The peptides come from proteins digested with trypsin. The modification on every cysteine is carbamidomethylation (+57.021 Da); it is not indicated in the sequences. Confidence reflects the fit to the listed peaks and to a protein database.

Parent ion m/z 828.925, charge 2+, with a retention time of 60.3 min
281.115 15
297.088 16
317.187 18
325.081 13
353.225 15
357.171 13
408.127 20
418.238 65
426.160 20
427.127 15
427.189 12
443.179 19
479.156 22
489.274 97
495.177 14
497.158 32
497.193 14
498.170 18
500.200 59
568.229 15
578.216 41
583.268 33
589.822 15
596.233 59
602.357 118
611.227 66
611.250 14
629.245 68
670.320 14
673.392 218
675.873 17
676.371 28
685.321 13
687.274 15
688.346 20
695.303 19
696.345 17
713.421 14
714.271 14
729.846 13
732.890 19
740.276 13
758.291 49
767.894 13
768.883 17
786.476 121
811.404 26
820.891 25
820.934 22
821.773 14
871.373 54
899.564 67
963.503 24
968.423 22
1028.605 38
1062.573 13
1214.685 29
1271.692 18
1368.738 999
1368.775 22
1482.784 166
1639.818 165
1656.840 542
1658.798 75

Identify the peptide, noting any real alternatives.
SSNPGGEELIALATAAR
Confidence in the match: almost certain, 99%

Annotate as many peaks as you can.
ion	m/z
y3	317.187
y4	418.238
b5-NH3	426.160
b5	443.179
y5	489.274
b6	500.200
int PGGEEL	583.268
y6	602.357
b7	629.245
y7	673.392
y14-H2O++	675.873
y14-H2O++ isotope	676.371
y15-H2O++	732.890
b8-H2O	740.276
b8	758.291
y8	786.476
b9	871.373
y9	899.564
y10	1028.605
y13	1271.692
y14	1368.738
y15	1482.784
precursor	1656.840

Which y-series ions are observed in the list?
y3, y4, y5, y6, y7, y8, y9, y10, y13, y14 and y15.

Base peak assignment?
The peak at m/z 1368.738 is the ion y14, which here means the last 14 residues (PGGEELIALATAAR), charge 1+.